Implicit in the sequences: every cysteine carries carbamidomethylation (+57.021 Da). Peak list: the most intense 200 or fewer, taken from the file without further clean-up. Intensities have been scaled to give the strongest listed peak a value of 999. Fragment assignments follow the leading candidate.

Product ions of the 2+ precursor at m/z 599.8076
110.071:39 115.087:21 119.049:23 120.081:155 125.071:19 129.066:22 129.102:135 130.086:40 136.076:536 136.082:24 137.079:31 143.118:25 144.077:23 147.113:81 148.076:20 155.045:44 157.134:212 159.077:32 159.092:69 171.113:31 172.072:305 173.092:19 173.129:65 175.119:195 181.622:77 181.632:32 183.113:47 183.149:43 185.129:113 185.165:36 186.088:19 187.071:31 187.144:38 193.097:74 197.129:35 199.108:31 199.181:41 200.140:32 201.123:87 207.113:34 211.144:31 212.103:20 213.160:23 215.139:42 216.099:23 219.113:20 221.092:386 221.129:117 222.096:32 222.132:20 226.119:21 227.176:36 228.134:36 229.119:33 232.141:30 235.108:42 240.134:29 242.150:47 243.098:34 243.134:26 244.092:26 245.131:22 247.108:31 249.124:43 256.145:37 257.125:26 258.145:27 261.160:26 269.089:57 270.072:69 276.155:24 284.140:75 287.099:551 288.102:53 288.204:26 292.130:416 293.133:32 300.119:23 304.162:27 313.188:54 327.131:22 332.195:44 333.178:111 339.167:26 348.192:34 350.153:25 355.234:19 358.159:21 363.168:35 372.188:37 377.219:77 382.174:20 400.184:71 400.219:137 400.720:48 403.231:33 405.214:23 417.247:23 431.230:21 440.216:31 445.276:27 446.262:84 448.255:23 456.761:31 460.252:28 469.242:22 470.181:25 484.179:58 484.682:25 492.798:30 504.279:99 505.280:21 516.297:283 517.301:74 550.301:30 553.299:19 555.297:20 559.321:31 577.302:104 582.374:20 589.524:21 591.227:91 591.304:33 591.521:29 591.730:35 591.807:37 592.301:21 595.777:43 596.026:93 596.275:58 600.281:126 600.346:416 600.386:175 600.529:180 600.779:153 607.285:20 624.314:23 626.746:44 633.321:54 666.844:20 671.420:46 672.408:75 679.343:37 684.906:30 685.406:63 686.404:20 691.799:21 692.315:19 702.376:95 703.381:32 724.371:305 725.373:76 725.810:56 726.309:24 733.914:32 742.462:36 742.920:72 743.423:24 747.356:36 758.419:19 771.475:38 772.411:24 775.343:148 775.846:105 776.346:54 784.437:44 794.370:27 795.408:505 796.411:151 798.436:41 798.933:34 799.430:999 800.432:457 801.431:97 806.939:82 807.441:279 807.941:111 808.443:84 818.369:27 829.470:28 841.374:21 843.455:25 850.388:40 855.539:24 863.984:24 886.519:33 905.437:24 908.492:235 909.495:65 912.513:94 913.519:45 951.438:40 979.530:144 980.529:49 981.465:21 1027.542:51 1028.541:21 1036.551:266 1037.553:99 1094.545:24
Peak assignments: y1 at 175.12; y2 at 288.20; y4 at 516.30; y5 at 702.38; y6 at 799.43; y6²⁺ at 400.22; y7 at 912.51; y7²⁺ at 456.76; y8 at 1027.54; b2 at 172.07; b3 at 287.10; b4 at 400.18; b2-NH3 at 155.05; b3-H2O at 269.09; b3-NH3 at 270.07; b4-H2O at 382.17; a2 at 144.08; a4 at 372.19; imm W at 159.09; b3 isotope at 288.10; y6²⁺ isotope at 400.72; y4 isotope at 517.30; y5 isotope at 703.38; y6 isotope at 800.43; y6 2nd isotope at 801.43; y7 isotope at 913.52; y8 isotope at 1028.54
Assignment: NGDLPWPMLR, probability 0.99
Modifications: none; Chemical formula: C54H83N15O14S; Theoretical neutral mass: 1197.5965 Da; Precursor mass error: +3.5 ppm; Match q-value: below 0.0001; Source protein: Dihydrofolate reductase (DHFR, Q2MH30); Species: Cricetulus griseus; Order not shown by the fragments: N1-G2, P7-M8
Likely co-fragmented peptide: YGALAFMLGEK, 2+, precursor 600.31. Ions: y1 at 147.11; b2 at 221.09; y2 at 276.16; b3 at 292.13; y3 at 333.18; b4 at 405.21; y4 at 446.26; y5 at 577.30; y6 at 724.37; y7 at 795.41; y8 at 908.49; y9 at 979.53; y10 at 1036.55

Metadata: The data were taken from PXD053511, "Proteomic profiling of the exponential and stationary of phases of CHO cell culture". The sample analysed here came from Cricetulus griseus. Conditions of this sample: strain: CHO-K1GS (non-antibody producing); material: cell pellet; medium: CD FortiCHO with 4 mM L-glutamine; treatment: cycloheximide before harvest; dose: 100 µg/ml for 5 min; time: 96 h (exponential phase). Peptides were produced with trypsin as the protease. MS/MS on Orbitrap Eclipse, fragmentation by HCD.